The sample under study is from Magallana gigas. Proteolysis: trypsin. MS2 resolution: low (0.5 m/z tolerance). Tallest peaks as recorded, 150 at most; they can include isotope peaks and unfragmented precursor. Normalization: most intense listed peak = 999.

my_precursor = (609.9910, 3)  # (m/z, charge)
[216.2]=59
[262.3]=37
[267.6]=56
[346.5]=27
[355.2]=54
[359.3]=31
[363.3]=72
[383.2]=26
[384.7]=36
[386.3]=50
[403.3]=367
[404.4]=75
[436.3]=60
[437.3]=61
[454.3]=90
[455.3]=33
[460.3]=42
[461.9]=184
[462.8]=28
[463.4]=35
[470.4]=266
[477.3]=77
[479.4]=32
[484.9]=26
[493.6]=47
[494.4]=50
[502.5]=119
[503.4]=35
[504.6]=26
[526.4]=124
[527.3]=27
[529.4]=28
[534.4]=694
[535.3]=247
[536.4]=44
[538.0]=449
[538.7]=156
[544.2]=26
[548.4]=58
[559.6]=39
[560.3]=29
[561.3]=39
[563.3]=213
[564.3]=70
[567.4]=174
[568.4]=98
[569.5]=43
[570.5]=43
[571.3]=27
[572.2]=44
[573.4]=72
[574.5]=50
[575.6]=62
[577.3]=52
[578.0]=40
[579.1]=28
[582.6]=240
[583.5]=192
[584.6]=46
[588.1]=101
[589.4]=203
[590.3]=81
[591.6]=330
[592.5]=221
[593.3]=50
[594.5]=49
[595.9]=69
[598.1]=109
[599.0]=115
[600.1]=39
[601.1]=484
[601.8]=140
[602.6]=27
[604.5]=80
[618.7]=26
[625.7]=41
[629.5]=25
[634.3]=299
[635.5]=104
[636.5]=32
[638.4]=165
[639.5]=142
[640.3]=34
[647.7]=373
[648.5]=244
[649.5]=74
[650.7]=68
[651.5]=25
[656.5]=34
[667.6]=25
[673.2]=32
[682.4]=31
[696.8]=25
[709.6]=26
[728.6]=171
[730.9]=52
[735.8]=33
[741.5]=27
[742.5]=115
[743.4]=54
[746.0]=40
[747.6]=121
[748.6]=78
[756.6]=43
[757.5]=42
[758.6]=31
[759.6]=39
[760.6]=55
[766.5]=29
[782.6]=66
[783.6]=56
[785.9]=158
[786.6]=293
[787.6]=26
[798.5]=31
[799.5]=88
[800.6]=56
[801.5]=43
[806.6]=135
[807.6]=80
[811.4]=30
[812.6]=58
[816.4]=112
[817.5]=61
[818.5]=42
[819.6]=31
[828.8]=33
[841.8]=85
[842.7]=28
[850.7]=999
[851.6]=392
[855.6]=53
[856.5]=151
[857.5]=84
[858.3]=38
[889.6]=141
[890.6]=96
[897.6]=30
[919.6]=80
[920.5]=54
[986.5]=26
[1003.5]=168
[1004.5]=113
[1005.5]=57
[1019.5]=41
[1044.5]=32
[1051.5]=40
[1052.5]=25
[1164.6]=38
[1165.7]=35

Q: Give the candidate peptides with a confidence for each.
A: KEDRPPTDEIIPVYR (prob. 0.99)

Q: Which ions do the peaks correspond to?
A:
m/z 437.3: y3
m/z 470.4: b8++
m/z 529.4: b4
m/z 534.4: y4
m/z 535.3: y4 13C
m/z 567.4: y14+++
m/z 591.6: b10++
m/z 601.8: y10++
m/z 647.7: b11++ or y5
m/z 728.6: y12++
m/z 742.5: y6-H2O
m/z 760.6: y6
m/z 785.9: y13++
m/z 850.7: y14++
m/z 889.6: y7
m/z 890.6: y7 13C

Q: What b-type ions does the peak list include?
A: b4, b8 and b10.

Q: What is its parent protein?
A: Golgi resident protein GCP60 (A0A8W8HQQ9), residues 511 to 525 (shared; other genes: 2).

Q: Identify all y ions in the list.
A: y3, y4, y6, y7, y10, y12, y13 and y14.

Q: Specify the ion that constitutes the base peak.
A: mz=850.7; ion=y14++; description=the last 14 residues (EDRPPTDEIIPVYR), charge 2+